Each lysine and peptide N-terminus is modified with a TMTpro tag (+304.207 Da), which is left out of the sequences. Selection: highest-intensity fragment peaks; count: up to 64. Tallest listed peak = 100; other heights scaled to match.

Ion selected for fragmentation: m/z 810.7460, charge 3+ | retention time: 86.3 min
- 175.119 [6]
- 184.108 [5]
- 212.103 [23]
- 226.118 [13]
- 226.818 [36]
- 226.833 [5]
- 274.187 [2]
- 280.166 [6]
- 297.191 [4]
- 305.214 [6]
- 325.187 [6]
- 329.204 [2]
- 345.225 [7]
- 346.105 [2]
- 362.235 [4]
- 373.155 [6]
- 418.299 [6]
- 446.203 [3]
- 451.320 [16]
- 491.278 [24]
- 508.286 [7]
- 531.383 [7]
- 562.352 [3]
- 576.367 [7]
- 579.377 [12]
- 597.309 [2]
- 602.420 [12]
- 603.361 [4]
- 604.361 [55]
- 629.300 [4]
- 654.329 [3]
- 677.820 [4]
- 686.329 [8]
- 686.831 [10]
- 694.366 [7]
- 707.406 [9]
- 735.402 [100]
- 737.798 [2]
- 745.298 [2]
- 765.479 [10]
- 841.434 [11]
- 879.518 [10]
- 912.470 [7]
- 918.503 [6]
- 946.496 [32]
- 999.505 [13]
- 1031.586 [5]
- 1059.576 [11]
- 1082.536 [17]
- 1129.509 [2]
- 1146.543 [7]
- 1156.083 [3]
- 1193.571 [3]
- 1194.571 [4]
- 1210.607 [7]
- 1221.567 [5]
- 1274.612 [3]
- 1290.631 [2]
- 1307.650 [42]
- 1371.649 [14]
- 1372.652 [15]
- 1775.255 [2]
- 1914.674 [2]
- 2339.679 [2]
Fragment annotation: 175.119 -> y1; 274.187 -> y2; 345.225 -> y3; 508.286 -> y4; 694.366 -> y5; 841.434 -> y6; 912.470 -> y7; 999.505 -> y8; 1146.543 -> y9; 1371.649 -> y11; 686.329 -> y11²⁺; 362.235 -> b1; 491.278 -> b2; 604.361 -> b3; 735.402 -> b4; 946.496 -> b6; 1059.576 -> b7; 1082.536 -> y9-CH4SO; 1129.509 -> y9-NH3; 1307.650 -> y11-CH4SO; 654.329 -> y11-CH4SO²⁺; 677.820 -> y11-NH3²⁺; 576.367 -> a3; 707.406 -> a4; 918.503 -> a6; 1031.586 -> a7; 184.108 -> internal-PN-CO; 212.103 -> internal-PN; 226.118 -> internal-PQ; 325.187 -> internal-PNI; 373.155 -> internal-PQM[Oxidation]; 305.214 -> intact tag; 686.831 -> y11²⁺ isotope; 1372.652 -> y11 isotope
Top hit: GEIMPNIPQM[Oxidation]SAFWYAVR [near certain, 99%]
Elemental formula: C105[13C]7H169N25[15N]2O29S2; Theoretical neutral mass: 2429.2196 Da; Precursor error: -1.4 ppm; Matched intensity: 73%; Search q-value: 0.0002; Taxon: Escherichia coli; Residues the ladder does not order: P5-N6, P8-Q9

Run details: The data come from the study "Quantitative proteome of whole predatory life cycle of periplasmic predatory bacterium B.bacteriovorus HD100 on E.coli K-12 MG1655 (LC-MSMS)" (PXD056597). The sample is from Bdellovibrio bacteriovorus HD100. Sample conditions: strain: HD100 and K-12 MG1655; material: cell pellet; genotype: wild type; medium: Ca/HEPES buffer. Cleaved with trypsin. Instrument used: Orbitrap Fusion Lumos.